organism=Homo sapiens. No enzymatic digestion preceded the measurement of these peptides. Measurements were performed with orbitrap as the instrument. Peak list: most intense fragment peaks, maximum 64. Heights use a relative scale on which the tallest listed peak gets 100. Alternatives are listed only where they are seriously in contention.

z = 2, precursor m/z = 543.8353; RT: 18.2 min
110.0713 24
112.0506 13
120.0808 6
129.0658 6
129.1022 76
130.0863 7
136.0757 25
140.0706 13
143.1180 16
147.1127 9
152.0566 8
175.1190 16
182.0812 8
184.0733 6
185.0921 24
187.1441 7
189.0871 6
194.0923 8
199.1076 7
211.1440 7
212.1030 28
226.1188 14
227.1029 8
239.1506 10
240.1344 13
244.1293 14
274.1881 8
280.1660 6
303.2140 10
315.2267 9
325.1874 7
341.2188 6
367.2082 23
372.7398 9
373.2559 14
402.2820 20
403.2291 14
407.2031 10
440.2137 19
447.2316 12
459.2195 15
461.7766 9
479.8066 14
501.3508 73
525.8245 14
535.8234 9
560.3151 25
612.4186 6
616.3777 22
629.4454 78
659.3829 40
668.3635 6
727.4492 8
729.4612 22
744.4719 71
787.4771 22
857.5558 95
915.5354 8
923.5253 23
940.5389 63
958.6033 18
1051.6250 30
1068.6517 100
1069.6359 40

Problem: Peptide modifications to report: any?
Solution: No modifications to list.

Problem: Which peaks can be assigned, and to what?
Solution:
- 147.1127: y1+
- 303.2140: y2+
- 402.2820: y3+
- 501.3508: y4+
- 629.4454: y5+
- 315.2267: y5++
- 744.4719: y6+
- 372.7398: y6++
- 857.5558: y7+
- 958.6033: y8+
- 479.8066: y8++
- 129.1022: y1-H2O+
- 130.0863: y1-NH3+
- 612.4186: y5-NH3+
- 727.4492: y6-NH3+
- 212.1030: b2-H2O+
- 325.1874: b3-H2O+
- 440.2137: b4-H2O+
- 668.3635: b6-NH3+
- 923.5253: b8-NH3+
- 461.7766: b8-H2O++
- 244.1293: int DK

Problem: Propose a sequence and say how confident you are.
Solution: QTLDKVVRK
Estimated confidence: 99%
Looks chimeric with: AVQKVIGTNR (2+), giving y1+ 175.1190, y4+ 447.2316, y5+ 560.3151, y6+ 659.3829, y7+ 787.4771, y8+ 915.5354